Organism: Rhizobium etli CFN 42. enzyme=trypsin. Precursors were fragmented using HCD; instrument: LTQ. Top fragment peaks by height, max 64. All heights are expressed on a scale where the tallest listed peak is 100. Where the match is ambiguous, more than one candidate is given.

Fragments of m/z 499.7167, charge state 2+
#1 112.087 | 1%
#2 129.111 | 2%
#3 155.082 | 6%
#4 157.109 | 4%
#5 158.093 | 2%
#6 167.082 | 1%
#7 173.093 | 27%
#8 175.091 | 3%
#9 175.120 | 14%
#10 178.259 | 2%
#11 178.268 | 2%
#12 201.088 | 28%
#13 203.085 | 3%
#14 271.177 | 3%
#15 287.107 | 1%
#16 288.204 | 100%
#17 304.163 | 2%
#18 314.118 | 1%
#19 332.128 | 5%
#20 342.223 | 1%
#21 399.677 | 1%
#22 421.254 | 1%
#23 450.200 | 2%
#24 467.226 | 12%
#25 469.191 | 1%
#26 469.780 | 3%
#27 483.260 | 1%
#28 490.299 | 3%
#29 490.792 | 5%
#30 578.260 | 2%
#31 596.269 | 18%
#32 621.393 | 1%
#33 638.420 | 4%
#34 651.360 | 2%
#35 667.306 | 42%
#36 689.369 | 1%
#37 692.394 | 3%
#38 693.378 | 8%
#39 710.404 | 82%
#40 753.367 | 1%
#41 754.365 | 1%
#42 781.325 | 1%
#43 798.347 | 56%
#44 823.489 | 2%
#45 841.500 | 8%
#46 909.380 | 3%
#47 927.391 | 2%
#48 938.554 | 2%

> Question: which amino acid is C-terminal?
Arginine (R).

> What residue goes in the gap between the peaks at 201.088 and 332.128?
The gap is 131.040, which matches methionine (M), residue mass 131.040.

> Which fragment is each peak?
m/z 175.120: y1+
m/z 304.163: y2+
m/z 467.226: y3+
m/z 596.269: y4+
m/z 667.306: y5+
m/z 798.347: y6+
m/z 399.677: y6++
m/z 927.391: y7+
m/z 201.088: b2+
m/z 332.128: b3+
m/z 157.109: y1-H2O+
m/z 158.093: y1-NH3+
m/z 450.200: y3-NH3+
m/z 578.260: y4-H2O+
m/z 781.325: y6-NH3+
m/z 909.380: y7-H2O+
m/z 314.118: b3-H2O+
m/z 173.093: a2+
m/z 175.091: int MA-CO
m/z 203.085: int MA
m/z 112.087: immonium R-NH3

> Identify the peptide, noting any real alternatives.
AEMAEYER
Estimated probability: 0.99

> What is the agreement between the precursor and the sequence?
Theory gives m/z 499.7160; the error is then +1.4 ppm.

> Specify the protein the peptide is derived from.
non-specific protein-tyrosine kinase (pssP, Q2K589), residues 343 to 350.

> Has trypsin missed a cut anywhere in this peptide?
Count: 0.